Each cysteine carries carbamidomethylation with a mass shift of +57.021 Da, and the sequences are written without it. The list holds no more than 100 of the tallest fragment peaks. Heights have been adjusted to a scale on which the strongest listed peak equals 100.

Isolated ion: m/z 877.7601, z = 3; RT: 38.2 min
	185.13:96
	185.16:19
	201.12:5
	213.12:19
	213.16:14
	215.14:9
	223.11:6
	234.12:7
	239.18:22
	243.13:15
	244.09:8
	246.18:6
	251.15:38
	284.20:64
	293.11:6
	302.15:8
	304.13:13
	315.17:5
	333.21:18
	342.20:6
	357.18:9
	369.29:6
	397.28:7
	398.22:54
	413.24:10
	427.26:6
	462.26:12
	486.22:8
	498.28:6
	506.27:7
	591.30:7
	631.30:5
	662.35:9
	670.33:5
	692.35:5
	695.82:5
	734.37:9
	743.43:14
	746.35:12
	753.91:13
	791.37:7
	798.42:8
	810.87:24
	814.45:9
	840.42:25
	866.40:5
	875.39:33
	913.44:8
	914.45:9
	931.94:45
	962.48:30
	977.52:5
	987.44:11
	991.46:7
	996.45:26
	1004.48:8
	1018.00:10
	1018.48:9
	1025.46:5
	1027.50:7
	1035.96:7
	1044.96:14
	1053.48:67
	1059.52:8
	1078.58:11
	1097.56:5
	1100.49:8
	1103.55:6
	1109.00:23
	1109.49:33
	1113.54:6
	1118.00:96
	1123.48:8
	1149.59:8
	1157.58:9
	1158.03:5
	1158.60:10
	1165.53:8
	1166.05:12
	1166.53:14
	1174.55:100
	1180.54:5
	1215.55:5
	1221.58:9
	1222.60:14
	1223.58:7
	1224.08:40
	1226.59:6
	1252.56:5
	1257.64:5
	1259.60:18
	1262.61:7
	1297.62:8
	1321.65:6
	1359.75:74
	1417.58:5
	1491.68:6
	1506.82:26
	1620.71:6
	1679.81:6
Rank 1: IAVLENELEETENRAEEAEESVK [99%]
Backbone bonds with an ion: 18 of 22
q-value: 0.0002
Source protein: Tropomyosin (pdam_00000811, A0A3M6TVE0)
Protein positions: 127-149
Stretches of unproven order: N13-R14, A15-E16, E17-A18, V22-K23
Assignments:
185.13,b2
185.16,internal VL-CO
213.16,internal VL
215.14,internal LE-CO
243.13,internal LE
244.09,internal EN
246.18,y2
284.20,b3
333.21,y3
342.20,internal VLE
357.18,internal LEN
369.29,a4
397.28,b4
413.24,internal AVLE
462.26,y4
486.22,internal LENE
591.30,y5
631.30,y11^2+
695.82,y12^2+
746.35,y13^2+
791.37,y7
810.87,y14^2+
866.40,y15-H2O^2+
875.39,y15^2+
931.94,y16^2+
987.44,y17-H2O^2+
991.46,y9
996.45,y17^2+
1044.96,y18-NH3^2+
1053.48,y18^2+
1109.00,y19-H2O^2+
1109.49,y19-NH3^2+
1118.00,y19^2+
1165.53,y20-H2O^2+
1166.05,y20-NH3^2+
1174.55,y20^2+
1215.55,y21-NH3^2+
1224.08,y21^2+
1259.60,y22^2+
1491.68,y13
1620.71,y14

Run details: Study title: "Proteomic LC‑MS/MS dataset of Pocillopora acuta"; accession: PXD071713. The biological material was derived from Pocillopora acuta. Sample details: material: whole larvae (pool of 10); time: stage 4 settler. Digestion was done with trypsin. Instrument: Q Exactive HF; fragmentation: HCD.